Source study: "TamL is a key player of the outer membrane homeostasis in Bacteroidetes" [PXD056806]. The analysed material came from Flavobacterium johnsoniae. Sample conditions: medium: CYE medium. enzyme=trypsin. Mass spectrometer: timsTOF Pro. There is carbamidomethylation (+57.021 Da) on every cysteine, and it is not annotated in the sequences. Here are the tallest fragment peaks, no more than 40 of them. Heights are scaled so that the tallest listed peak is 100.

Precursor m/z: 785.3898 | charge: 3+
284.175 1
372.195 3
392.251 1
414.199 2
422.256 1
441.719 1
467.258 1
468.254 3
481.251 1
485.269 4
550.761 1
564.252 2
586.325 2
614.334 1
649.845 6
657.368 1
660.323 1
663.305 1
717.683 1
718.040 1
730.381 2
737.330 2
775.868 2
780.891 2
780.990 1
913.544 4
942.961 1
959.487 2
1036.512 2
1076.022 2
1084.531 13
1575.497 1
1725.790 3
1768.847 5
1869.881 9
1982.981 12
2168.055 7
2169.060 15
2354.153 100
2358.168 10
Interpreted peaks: {"y(2) +HK": 284.18, "y(6)": 730.38, "y(11)²⁺": 614.33, "y(12)²⁺ +A": 649.85, "y(14)²⁺ +D(+37.95)V": 775.87, "y(16) +AF": 1768.85, "y(17) +T": 1869.88, "y(18) +I": 1982.98, "y(20) +GQ": 2168.06, "y(20)²⁺": 1084.53, "b(4)": 372.20, "b(5) +I": 485.27, "b(6) +T": 586.33, "b(7) +A": 657.37, "y(20)-NH3²⁺": 1076.02, "b(5)-H2O": 467.26, "b(5)-NH3": 468.25, "parent": 2354.15, "y(20) 13C": 2169.06}
Likeliest peptide: SVGQITAFDVAPAVVMFLGEHK with a calcium ion in place of two protons (+37.947 Da); the site is not settled
How sure: 0.40
Close rivals: another sequence or form [0.60]